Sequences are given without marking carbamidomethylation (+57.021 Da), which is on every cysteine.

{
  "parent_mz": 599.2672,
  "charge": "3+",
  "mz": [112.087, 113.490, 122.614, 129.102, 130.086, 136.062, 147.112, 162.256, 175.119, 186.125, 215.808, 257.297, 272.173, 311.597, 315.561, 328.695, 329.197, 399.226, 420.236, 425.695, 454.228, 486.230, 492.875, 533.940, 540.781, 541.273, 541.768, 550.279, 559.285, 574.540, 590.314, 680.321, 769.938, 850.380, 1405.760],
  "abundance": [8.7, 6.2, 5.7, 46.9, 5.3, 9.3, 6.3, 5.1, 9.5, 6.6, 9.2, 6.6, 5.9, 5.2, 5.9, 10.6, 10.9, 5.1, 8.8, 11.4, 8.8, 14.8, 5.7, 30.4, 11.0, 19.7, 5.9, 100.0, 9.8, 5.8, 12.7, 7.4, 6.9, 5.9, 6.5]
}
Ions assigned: no ion series assigned
Putative IDs: no reliable match
Neutral mass: 1794.780 Da

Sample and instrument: organism=Homo sapiens. The study examines the signalling pathways downstream of the mammalian 3' end processing factor CFIm. Human cell lines with siRNA knockdown or stable overexpression of CFIm25 (NUDT21) or CFIm68 (CPSF6) were profiled by multi-omics, including TMT-labelled proteome and phosphoproteome analysis. These runs are phosphopeptide-enriched TMT pools that each combine several conditions. Experimental condition: material: cultured cells (cell line). The measurements were made on Q Exactive HF.